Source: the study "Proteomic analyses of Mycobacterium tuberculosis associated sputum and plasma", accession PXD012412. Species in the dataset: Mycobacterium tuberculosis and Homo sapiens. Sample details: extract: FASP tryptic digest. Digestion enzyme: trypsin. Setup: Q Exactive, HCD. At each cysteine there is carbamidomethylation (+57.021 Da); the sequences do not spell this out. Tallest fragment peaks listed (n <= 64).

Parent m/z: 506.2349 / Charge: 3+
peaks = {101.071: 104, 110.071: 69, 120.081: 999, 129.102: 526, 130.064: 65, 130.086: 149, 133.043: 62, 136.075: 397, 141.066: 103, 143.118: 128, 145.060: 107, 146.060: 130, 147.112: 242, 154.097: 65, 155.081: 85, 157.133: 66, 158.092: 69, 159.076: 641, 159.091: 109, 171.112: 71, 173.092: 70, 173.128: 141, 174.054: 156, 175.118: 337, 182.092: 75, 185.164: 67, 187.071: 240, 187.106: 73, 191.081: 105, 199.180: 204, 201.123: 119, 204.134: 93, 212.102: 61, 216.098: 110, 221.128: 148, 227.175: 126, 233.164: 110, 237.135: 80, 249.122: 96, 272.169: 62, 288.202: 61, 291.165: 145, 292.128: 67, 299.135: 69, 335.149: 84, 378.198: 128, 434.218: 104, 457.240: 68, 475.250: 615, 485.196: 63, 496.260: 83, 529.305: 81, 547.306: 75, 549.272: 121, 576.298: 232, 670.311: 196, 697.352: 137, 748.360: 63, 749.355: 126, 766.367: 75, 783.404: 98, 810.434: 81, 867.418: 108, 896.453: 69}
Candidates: {"DASGATFTW[Trp->Kynurenin]TPSSGK": "90%"}
Modified residues: oxidation to kynurenine on W9
Formula: C65H97N17O25
Theoretical neutral mass: 1515.6842 Da
Intensity explained: 55%
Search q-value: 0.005
Precursor neutral mass: 1515.683 Da
Peaks accounted for: imm(F) = 120.08, a2 = 159.08, y5 = 475.25, y1-H2O = 129.10, y1 = 147.11, b2 = 187.07, y6 = 576.30, y1-NH3 = 130.09, int(TF-CO) = 221.13, y3 = 291.17, y4 = 378.20, int(ASG) = 216.10, imm(W) = 159.09, y8 = 867.42, int(SG) = 145.06, int(TF) = 249.12, y2 = 204.13, int(AT-H2O) = 155.08, y7 = 766.37, y2-NH3 = 187.11, int(AT) = 173.09, y5-H2O = 457.24, int(TW[Trp->Kynurenin]) = 292.13, y7-H2O = 748.36, b6-H2O = 485.20